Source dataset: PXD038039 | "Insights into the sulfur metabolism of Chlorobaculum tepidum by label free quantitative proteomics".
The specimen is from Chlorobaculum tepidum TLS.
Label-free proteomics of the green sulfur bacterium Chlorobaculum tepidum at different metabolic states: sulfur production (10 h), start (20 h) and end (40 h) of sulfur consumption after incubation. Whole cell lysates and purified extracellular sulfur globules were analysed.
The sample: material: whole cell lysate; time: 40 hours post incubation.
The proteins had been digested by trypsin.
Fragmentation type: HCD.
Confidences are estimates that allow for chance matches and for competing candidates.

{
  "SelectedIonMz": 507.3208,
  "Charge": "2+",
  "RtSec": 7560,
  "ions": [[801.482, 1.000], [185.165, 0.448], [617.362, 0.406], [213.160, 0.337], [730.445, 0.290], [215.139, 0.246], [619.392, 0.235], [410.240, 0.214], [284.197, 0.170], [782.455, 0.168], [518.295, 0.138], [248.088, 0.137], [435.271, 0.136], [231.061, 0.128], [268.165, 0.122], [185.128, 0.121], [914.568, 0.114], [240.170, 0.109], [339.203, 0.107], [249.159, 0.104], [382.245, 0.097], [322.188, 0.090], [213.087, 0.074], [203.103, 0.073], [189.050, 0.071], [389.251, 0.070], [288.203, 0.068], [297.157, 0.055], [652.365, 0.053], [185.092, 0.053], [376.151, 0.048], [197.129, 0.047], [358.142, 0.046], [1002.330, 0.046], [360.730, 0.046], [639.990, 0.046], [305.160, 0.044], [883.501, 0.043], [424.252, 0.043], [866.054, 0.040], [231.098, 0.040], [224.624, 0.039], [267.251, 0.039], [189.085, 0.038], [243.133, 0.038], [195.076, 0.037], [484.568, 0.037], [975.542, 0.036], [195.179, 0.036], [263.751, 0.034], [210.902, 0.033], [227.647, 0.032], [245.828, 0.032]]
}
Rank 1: VLAIVETLR (99%)
Mods: none
Protein: Oxidoreductase, FAD-binding (CT1139, Q8KDB5)
Residues: 51-59
Measured neutral mass: 1012.627 Da
Peak annotations: 288.203 is y2+, 389.251 is y3+, 518.295 is y4+, 617.362 is y5+, 730.445 is y6+, 801.482 is y7+, 914.568 is y8+, 213.160 is b2+, 284.197 is b3+, 185.165 is a2+, 185.128 is int. LA, 197.129 is int. TL-H2O, 203.103 is int. ET-CO, 213.087 is int. ET-H2O, 215.139 is int. TL, 231.098 is int. ET